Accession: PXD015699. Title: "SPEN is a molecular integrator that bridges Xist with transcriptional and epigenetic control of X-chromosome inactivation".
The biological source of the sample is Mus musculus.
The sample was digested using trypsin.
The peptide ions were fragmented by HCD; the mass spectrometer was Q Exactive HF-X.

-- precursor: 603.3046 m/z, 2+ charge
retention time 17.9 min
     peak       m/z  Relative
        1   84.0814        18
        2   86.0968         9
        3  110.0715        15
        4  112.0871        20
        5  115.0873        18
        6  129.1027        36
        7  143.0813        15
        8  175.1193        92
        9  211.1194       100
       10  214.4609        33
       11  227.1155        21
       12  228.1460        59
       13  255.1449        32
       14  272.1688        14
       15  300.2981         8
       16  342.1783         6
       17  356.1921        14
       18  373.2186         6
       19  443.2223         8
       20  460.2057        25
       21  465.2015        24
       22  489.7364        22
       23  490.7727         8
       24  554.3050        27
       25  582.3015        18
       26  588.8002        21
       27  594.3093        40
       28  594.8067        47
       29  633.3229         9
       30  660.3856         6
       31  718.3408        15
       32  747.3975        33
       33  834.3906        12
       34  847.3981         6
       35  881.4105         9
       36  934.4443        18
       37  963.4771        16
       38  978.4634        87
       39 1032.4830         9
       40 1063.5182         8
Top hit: ARPYGSSQSPR
Assignment confidence: 0.99
Other contenders: n/a
Chemical formula: C50H80N18O17; Calculated monoisotopic mass: 1204.5949 Da; Error: -0.2 ppm; Intensity explained: 58%; Backbone bonds with an ion: 6 of 10; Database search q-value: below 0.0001; Source protein: M-phase-specific PLK1-interacting protein (Mplkip, Q9D011); Location: 57-67; Taxon: Mus musculus; Neutral mass: 1204.595 Da
Explained peaks:
y1	175.1193
y2	272.1688
y7	718.3408
y8	881.4105
y9	978.4634
y9^2	489.7364
b2	228.1460
b8	847.3981
b9	934.4443
y2-NH3	255.1449
y3-NH3	342.1783
b2-NH3	211.1194
parent-H2O^2	594.3093
R-NH3 immonium	112.0871
parent-H2O^2 M+1	594.8067